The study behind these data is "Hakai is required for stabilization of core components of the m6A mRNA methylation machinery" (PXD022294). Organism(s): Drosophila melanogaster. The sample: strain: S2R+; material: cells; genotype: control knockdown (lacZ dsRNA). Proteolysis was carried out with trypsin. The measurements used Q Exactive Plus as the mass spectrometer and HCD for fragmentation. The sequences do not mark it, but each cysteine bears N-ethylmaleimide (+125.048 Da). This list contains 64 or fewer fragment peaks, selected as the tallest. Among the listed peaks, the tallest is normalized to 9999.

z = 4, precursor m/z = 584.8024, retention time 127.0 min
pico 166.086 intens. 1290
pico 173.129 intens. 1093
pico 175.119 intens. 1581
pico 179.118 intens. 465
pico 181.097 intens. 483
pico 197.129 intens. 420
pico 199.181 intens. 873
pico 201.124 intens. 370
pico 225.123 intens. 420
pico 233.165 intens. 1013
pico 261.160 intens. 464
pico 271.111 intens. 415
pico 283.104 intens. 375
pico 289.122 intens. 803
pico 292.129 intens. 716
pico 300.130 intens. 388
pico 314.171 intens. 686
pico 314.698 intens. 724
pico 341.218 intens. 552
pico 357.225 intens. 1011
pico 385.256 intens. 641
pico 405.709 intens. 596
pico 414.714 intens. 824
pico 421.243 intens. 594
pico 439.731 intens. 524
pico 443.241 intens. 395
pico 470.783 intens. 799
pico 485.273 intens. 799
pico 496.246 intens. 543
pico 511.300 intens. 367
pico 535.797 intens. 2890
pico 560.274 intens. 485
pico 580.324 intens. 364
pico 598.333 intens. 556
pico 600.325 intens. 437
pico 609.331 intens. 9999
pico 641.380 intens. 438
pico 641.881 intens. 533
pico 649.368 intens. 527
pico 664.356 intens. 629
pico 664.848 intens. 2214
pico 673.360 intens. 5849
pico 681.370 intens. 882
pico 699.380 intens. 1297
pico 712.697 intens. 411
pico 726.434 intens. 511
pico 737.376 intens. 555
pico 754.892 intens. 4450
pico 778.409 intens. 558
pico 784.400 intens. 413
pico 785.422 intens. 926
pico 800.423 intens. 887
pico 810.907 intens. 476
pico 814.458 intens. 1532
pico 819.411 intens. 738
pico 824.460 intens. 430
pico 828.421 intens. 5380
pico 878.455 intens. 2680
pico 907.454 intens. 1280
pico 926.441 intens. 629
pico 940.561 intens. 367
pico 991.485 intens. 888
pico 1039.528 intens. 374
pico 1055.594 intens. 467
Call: SLRPGSTEYQFTQGGRWPIR
Conf.: 99%
Modified residues: none; Formula: C104H158N32O30; Calculated mass: 2335.1822 Da; Matched intensity: 69%; Bond coverage: 13 of 19; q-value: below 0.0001
Peak annotations: 173.129 is a2; 175.119 is y1; 179.118 is b3++; 201.124 is b2; 292.129 is internal-YQ; 357.225 is b3; 385.256 is y3; 405.709 is b8-H2O++; 414.714 is b8++; 421.243 is y7++; 485.273 is y8++; 496.246 is b9++; 511.300 is b5; 535.797 is y9++; 560.274 is b10++; 580.324 is b6-H2O; 598.333 is b6; 600.325 is y10-H2O++; 609.331 is y10++; 664.356 is y11-H2O++; 664.848 is y11-NH3++; 673.360 is y11++; 681.370 is b7-H2O; 699.380 is b7; 712.697 is y18+++; 754.892 is y12++; 800.423 is a8; 810.907 is y13-NH3++; 819.411 is y13++; 824.460 is y7-NH3; 828.421 is b8; 991.485 is b9